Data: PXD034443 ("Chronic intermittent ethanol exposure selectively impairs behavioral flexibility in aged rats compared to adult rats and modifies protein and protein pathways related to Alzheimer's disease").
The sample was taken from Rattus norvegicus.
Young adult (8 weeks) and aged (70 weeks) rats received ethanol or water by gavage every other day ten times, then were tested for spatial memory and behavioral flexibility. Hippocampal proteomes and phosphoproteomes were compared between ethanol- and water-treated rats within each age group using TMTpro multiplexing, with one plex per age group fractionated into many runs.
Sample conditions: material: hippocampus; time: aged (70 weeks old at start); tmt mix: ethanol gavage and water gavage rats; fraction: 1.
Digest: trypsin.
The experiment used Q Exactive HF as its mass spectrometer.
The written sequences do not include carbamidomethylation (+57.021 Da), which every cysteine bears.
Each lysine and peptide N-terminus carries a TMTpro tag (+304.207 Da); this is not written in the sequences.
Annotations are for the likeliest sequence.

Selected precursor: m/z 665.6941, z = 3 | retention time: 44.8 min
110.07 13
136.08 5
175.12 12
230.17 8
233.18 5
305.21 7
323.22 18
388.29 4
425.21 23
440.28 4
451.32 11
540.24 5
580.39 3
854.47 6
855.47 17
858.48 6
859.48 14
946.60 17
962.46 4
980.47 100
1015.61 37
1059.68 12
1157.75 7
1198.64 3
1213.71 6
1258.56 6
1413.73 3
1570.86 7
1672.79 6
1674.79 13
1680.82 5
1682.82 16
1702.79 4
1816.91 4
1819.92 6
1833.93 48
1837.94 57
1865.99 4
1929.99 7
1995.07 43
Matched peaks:
175.12: y1 +R
425.21: y3 +SY
540.24: y4 +D
980.47: y8
1258.56: y10 +YD
1015.61: b3 +KYD
1213.71: b5 +PT
1570.86: b8 +IED
962.46: y8-H2O
1995.07: p
136.08: imm Y
305.21: whole tag
First choice: KYDPTIEDSYR
Estimated probability: 0.99
PTMs: only the fixed ones
Elemental formula: C77[13C]14H141N17[15N]4O28
Calculated mass: 1994.0606 Da
Explained intensity: 44%
Measured neutral mass: 1994.060 Da
Peptide ends: one end was not made by the enzyme